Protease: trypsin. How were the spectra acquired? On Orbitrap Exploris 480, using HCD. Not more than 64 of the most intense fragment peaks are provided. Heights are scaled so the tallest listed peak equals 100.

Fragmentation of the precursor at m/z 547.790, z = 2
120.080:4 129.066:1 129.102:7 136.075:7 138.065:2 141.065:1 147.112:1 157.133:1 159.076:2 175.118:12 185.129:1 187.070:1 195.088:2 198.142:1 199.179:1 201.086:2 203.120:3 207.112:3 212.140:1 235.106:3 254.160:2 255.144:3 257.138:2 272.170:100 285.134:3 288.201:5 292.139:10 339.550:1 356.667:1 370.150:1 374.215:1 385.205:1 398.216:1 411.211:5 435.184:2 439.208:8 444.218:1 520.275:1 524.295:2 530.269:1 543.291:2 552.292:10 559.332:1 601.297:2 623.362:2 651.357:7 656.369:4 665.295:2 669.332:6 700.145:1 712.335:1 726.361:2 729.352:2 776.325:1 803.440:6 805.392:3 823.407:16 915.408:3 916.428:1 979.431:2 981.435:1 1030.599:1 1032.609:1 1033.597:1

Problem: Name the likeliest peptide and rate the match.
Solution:
1. PGHFLVGDPR, probability 0.99

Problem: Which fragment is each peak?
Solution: [(120.08, "Imm-F"), (175.12, "y1"), (195.09, "GH internal"), (254.16, "y2-H2O"), (255.14, "y2-NH3"), (257.14, "HF-CO internal"), (272.17, "y2"), (285.13, "HF internal"), (292.14, "b3"), (385.21, "LVGD internal"), (398.22, "HFL internal"), (411.21, "a4"), (439.21, "b4"), (444.22, "y4"), (524.30, "a5"), (543.29, "y5"), (552.29, "b5"), (623.36, "a6"), (651.36, "b6"), (656.37, "y6"), (803.44, "y7"), (805.39, "b8-H2O"), (823.41, "b8")]

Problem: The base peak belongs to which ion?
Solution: You are looking at y2 at m/z 272.170, which corresponds to the last 2 residues (PR), charge 1+.

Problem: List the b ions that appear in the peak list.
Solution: b3, b4, b5, b6 and b8.

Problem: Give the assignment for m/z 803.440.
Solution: m/z 803.440 = y7; the last 7 residues (FLVGDPR), charge 1+.

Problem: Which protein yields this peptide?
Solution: Splicing factor 3B subunit 3 (teg-4, O44985), residues 118 to 127.